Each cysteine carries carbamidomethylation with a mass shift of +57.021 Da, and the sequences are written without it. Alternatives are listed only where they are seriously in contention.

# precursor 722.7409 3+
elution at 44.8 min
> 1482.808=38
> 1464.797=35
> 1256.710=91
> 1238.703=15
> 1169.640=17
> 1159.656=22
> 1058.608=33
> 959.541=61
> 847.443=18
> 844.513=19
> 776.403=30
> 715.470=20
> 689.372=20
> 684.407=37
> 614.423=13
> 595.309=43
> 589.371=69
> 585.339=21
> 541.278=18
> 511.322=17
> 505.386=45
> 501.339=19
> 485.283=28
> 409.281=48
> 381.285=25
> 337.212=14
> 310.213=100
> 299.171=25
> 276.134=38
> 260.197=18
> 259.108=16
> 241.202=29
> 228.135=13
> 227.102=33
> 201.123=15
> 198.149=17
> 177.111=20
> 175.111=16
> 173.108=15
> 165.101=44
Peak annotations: 260.197 -> y2 | 501.339 -> y4 | 614.423 -> y5 | 715.470 -> y6 | 844.513 -> y7 | 959.541 -> y8 | 1058.608 -> y9 | 1159.656 -> y10 | 1256.710 -> y11 | 1482.808 -> y13 | 276.134 -> b2 | 585.339 -> b5 | 684.407 -> b6 | 1238.703 -> y11-18 | 1464.797 -> y13-18 | 259.108 -> b2-17 | 201.123 -> internal TV | 227.102 -> internal PE | 310.213 -> internal PVL | 409.281 -> internal PVLV
Match: FQPVLVPEPTVDETIQILK [99%]
Molecular formula: C101H164N22O30; Share of listed intensity explained: 57%; Backbone bonds with an ion: 12 of 18; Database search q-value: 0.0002; Order taken from the database: F1-Q2, P3-L5, P7-E8, Q16-I17, L18-K19

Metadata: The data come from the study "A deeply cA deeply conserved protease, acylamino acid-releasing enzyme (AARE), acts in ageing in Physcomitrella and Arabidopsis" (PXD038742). Recorded for this sample: organism: Physcomitrella patens. The protease used was trypsin. The spectra were recorded on Q Exactive.